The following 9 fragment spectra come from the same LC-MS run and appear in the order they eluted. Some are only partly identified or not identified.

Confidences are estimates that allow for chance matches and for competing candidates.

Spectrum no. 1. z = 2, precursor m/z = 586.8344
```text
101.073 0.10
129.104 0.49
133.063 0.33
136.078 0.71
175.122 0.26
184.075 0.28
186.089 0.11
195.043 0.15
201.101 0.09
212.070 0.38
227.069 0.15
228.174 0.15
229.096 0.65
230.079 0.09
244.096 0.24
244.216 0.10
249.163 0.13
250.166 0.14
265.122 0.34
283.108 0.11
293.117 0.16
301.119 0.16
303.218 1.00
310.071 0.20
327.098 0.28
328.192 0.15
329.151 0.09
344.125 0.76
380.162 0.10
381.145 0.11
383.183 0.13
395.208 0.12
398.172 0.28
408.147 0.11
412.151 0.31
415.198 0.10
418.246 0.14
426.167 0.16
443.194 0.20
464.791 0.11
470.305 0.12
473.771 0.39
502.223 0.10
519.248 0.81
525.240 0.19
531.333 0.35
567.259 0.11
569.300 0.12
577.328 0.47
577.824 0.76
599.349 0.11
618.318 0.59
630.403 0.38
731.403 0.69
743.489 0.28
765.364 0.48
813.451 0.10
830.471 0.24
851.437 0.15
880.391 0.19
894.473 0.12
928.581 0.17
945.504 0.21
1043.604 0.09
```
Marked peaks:
175.122: y1
303.218: y2
418.246: y3
531.333: y4
630.403: y5
743.489: y6
464.791: y8^2
1043.604: y9
244.096: b2
301.119: b3
227.069: b2-NH3
283.108: b3-H2O
412.151: b4-NH3
525.240: b5-NH3
851.437: b8-H2O
101.073: a1
577.328: parent-H2O^2
577.824: parent-NH3^2
328.192: int VLD
Assignment: QDGQLVLDKR as its M+1 isotope
Conf.: 99%
Mods: none; Explained intensity: 32%; Organism: Carnobacterium maltaromaticum

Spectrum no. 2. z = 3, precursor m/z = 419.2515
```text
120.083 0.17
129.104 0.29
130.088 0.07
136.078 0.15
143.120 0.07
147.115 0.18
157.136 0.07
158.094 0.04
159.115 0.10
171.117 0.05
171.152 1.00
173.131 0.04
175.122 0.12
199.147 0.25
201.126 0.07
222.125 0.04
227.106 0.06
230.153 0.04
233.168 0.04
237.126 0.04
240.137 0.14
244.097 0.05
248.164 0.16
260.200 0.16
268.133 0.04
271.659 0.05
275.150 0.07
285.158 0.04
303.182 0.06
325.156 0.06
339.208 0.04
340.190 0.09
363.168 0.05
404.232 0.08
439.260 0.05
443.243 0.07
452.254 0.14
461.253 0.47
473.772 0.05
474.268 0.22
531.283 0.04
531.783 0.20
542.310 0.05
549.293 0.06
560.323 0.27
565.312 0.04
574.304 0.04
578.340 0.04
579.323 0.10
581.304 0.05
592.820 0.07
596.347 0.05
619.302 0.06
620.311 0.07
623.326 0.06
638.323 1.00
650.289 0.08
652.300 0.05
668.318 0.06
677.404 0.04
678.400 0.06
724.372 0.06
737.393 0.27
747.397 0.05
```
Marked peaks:
175.122: y1
303.182: y3
404.232: y4
461.253: y5
560.323: y6
596.347: b5
158.094: y1-NH3
443.243: y5-H2O
222.125: y5-H2O^2
542.310: y6-H2O
271.659: y6-H2O^2
240.137: b2-NH3
120.083: b2-H2O^2
578.340: b5-H2O
579.323: b5-NH3
677.404: b6-H2O
339.208: b6-H2O^2
340.190: int PEI
439.260: int PEIV
Assignment: QKPEIVVGTAGR as its M+1 isotope
Conf.: 99%
Mods: none; Explained intensity: 25%; Organism: Carnobacterium maltaromaticum

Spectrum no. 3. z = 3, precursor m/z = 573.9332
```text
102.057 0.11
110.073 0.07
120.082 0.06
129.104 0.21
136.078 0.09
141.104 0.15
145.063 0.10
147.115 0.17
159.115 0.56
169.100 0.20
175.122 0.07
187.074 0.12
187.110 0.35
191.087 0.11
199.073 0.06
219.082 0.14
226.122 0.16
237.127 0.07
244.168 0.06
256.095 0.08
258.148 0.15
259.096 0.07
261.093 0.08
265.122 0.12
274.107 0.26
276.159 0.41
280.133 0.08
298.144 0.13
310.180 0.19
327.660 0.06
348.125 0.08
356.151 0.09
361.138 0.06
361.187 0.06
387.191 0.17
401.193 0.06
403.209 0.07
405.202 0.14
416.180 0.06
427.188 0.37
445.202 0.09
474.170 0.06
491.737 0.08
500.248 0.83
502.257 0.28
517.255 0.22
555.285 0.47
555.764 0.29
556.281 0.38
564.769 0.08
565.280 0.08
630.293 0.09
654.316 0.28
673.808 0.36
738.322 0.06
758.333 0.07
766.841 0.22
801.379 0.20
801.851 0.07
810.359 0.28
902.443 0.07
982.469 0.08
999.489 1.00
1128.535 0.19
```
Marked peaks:
175.122: y1
403.209: y3
517.255: y4
654.316: y5
327.660: y5^2
801.379: y6
401.193: y6^2
902.443: y7
999.489: y8
500.248: y8^2
1128.535: y9
564.769: y9^2
630.293: y10^2
673.808: y11^2
766.841: y13^2
810.359: y14^2
187.110: b2
982.469: y8-NH3
491.737: y8-NH3^2
555.764: y9-H2O^2
758.333: y13-NH3^2
801.851: y14-NH3^2
169.100: b2-H2O
226.122: b3-H2O
159.115: a2
145.063: int SG
187.074: int GE
191.087: int SM-CO
219.082: int SM
256.095: int SGE-H2O
261.093: int ME
274.107: int SGE
348.125: int ESM
361.138: int SGES
102.057: immonium E
110.073: immonium H
120.082: immonium F
Assignment: VSGESMEPTFHNNNR as its M+1 isotope
Conf.: 99%
Mods: none; Explained intensity: 63%; Organism: Carnobacterium maltaromaticum

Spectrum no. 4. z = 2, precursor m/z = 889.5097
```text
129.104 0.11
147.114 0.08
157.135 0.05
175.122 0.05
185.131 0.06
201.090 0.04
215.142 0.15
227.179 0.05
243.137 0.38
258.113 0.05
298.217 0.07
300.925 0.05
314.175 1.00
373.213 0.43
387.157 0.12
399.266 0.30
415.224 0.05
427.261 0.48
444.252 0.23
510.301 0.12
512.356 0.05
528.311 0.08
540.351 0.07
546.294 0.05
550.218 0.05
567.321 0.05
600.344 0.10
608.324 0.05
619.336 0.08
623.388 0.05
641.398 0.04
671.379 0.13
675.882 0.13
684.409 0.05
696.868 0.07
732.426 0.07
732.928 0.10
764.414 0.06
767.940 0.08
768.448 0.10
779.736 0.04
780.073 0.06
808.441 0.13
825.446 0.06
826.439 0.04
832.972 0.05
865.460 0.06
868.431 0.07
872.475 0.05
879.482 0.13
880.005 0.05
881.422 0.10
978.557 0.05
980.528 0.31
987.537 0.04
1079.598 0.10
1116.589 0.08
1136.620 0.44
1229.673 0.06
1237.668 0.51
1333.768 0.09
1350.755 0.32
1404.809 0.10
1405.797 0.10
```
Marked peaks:
147.114: y1
373.213: y3
444.252: y4
600.344: y6
671.379: y7
808.441: y8
879.482: y9
980.528: y10
1079.598: y11
1136.620: y12
1237.668: y13
619.336: y13^2
1350.755: y14
675.882: y14^2
732.426: y15^2
767.940: y16^2
243.137: b2
314.175: b3
427.261: b4
540.351: b5
641.398: b6
1333.768: b14
1404.809: b15
129.104: y1-H2O
623.388: b6-H2O
215.142: a2
399.266: a4
880.005: parent-H2O^2
157.135: int AI-CO
185.131: int AI
201.090: int EA
227.179: int IL
298.217: int AIL
732.928: y15^2 iso1
768.448: y16^2 iso1
Assignment: IEAILTGVTAHAGVAPEK as its M+1 isotope
Conf.: 99%
Mods: none; Explained intensity: 78%; Organism: Carnobacterium maltaromaticum

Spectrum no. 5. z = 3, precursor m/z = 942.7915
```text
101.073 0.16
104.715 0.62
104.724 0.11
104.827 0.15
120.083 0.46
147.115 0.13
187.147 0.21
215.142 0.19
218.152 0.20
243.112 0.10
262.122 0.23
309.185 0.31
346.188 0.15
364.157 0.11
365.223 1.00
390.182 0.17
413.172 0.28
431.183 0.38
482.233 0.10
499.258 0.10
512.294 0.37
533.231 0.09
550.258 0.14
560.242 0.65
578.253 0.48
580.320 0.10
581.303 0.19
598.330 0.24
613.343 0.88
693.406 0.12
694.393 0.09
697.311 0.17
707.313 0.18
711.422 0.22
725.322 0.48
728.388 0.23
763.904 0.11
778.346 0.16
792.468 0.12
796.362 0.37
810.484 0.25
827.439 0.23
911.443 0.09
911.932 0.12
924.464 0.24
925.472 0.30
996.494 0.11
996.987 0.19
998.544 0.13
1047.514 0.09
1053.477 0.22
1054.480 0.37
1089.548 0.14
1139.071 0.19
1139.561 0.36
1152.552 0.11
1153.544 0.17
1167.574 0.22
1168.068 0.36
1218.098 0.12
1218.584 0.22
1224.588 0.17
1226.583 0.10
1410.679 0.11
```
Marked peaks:
147.115: y1
1089.548: y10
911.932: y17^2
996.987: y19^2
1047.514: y20^2
1139.561: y22^2
1168.068: y23^2
1218.584: y24^2
262.122: b2
390.182: b3
101.073: immonium Q
120.083: immonium F
Assignment: FNQTGPSTGIFEADN[Deamidated]GVGHYASNEALK as its M+1 isotope
Conf.: 75%
Not ruled out: FNQTGPSTGIFEADNGVGHYASNEALK as its M+2 isotope (confidence 15%)
Organism: Carnobacterium maltaromaticum

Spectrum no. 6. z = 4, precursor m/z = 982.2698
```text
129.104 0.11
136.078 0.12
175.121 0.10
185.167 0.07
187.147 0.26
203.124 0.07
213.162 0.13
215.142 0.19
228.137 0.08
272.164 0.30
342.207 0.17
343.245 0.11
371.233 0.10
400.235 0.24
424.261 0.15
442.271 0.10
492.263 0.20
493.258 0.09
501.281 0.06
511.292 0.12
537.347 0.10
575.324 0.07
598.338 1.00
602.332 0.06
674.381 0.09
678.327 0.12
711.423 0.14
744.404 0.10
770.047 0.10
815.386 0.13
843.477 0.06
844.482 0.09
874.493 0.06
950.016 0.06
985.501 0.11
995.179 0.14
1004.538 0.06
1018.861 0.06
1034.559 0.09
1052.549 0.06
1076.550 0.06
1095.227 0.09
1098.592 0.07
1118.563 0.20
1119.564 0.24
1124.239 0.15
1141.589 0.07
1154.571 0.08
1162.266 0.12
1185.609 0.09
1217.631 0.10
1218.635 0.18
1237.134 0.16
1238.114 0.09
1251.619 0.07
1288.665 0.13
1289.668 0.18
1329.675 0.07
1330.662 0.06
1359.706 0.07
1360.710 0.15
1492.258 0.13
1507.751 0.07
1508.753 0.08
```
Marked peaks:
175.121: y1
492.263: y4
678.327: y6
815.386: y7
985.501: y9
493.258: y9^2
1141.589: y11
1288.665: y12
1237.134: y23^2
1329.675: y25^2
1492.258: y28^2
995.179: y28^3
1018.861: y29^3
1052.549: y30^3
1095.227: y32^3
1124.239: y33^3
1185.609: y35^3
1218.635: y36^3
215.142: b2
272.164: b3
371.233: b4
442.271: b5
424.261: b5-H2O
537.347: b6-H2O
187.147: a2
185.167: int VL-CO
213.162: int VL
228.137: int GVA
511.292: int PEVGK
136.078: immonium Y
1289.668: y12 iso1
Assignment: TLGVALSGATAPEVGKPGFVLADNEIEFGVGIHGEPGYR as its M+1 isotope
Conf.: 90%
Mods: none; Explained intensity: 49%; Organism: Carnobacterium maltaromaticum

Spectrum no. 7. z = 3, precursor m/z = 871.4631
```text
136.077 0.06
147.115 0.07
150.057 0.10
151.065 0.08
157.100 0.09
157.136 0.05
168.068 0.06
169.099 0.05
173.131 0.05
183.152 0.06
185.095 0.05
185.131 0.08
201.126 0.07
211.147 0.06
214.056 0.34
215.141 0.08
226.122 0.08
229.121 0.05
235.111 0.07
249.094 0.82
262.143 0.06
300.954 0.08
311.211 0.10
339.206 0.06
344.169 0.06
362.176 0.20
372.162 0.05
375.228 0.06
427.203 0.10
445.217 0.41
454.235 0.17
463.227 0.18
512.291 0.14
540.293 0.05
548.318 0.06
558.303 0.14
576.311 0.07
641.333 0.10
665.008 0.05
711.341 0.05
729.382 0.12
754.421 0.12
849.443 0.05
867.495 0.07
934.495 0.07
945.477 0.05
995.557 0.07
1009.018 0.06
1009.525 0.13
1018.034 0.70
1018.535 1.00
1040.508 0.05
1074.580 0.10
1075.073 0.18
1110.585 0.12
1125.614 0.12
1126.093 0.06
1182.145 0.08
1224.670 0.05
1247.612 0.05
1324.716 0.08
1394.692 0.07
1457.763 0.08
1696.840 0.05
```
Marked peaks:
147.115: y1
262.143: y2
375.228: y3
512.291: y4
641.333: y5
754.421: y6
867.495: y7
995.557: y8
1110.585: y9
1324.716: y11
1696.840: y14
1018.034: y18^2
1074.580: y19^2
249.094: b2
362.176: b3
463.227: b4
576.311: b5
1009.018: y18-H2O^2
1009.525: y18-NH3^2
185.095: b2-CH4SO
344.169: b3-H2O
445.217: b4-H2O
558.303: b5-H2O
548.318: a5
169.099: int PA
183.152: int LP-CO
201.126: int ID-CO
211.147: int LP
215.141: int IT
226.122: int PAG
229.121: int ID
339.206: int LPAG
454.235: int PAGID
1018.535: y18^2 iso1
1075.073: y19^2 iso1
Assignment: TM[Oxidation]ITLPAGIDQETLDQIIEHLDK as its M+2 isotope
Conf.: 98%
Mods: oxidation on M2; Explained intensity: 72%; Organism: Carnobacterium maltaromaticum

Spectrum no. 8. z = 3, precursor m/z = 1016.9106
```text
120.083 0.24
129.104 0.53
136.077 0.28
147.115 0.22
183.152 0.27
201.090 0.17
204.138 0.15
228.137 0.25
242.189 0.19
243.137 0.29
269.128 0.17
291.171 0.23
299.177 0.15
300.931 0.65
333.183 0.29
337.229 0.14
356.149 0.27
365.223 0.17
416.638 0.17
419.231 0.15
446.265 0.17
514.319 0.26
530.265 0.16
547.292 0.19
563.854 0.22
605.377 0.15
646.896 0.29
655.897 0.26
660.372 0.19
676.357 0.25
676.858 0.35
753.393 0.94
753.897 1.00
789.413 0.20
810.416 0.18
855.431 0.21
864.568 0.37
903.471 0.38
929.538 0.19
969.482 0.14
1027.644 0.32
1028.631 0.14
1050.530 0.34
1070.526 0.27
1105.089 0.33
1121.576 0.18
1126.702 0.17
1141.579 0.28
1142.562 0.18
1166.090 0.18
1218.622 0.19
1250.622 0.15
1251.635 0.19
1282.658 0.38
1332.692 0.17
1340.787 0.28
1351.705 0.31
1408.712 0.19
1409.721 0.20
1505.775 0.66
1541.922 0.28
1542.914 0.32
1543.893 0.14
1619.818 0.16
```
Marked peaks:
147.115: y1
333.183: y3
446.265: y4
855.431: y7
969.482: y8
1070.526: y9
1141.579: y10
1351.705: y12
676.357: y12^2
1408.712: y13
1505.775: y14
753.393: y14^2
1619.818: y15
810.416: y15^2
243.137: b2
864.568: b8
514.319: b9^2
1126.702: b10
563.854: b10^2
1541.922: b14
129.104: y1-H2O
605.377: b11-H2O^2
655.897: b12-H2O^2
269.128: int NPG
365.223: int PGPI
120.083: immonium F
136.077: immonium Y
676.858: y12^2 iso1
753.897: y14^2 iso1
1409.721: y13 iso1
1542.914: b14 iso1
Assignment: LELKPLGIYVTTVNPGPIATNFFDIADK as its M+2 isotope
Conf.: 99%
Mods: none; Explained intensity: 56%; Organism: Carnobacterium maltaromaticum

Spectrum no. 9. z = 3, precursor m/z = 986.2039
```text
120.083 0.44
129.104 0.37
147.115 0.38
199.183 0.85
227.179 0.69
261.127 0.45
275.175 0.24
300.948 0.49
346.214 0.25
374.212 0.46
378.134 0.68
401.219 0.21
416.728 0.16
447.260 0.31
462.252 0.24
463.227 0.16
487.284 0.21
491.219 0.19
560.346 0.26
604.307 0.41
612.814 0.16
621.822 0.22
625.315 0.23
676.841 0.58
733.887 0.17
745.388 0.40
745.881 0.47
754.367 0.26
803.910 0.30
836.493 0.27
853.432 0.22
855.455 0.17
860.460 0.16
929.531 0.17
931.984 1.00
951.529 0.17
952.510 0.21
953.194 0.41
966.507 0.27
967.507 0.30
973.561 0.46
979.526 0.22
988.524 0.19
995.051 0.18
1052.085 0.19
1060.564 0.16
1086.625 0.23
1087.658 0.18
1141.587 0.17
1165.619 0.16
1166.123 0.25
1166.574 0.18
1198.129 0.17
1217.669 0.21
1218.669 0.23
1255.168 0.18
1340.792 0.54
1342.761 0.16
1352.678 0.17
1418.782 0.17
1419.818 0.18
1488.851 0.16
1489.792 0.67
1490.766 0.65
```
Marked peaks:
147.115: y1
275.175: y2
346.214: y3
447.260: y4
560.346: y5
836.493: y7
973.561: y8
487.284: y8^2
1217.669: y10
1488.851: y13
462.252: b5
625.315: b6
754.367: b7
853.432: b8
966.507: b9
612.814: b12^2
1352.678: b13
676.841: b13^2
129.104: y1-H2O
1418.782: y26-H2O^2
604.307: b12-NH3^2
803.910: b16-NH3^2
860.460: b17-NH3^2
979.526: parent-NH3^3
967.507: b9 iso1
1218.669: y10 iso1
Assignment: VPAGHYEVLSGNQIASLMLHYLLTAQK as its M+3 isotope
Conf.: 65%
Not ruled out: VPAGHYEVLSGN[Deamidated]QIASLMLHYLLTAQK as its M+2 isotope (confidence 20%); VPAGHYEVLSGNQ[Deamidated]IASLMLHYLLTAQK as its M+2 isotope (confidence 10%)
Organism: Carnobacterium maltaromaticum

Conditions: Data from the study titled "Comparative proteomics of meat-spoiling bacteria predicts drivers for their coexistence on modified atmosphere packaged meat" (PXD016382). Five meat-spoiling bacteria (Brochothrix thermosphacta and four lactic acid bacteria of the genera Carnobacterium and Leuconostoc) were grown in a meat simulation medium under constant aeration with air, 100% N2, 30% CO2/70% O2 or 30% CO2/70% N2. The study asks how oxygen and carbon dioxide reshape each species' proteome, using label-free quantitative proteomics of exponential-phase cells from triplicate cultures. The sample: material: bacterial cells; medium: meat simulation medium; time: exponential growth phase. The proteins underwent trypsin digestion. MS instrument: Q Exactive HF-X | fragmentation: HCD.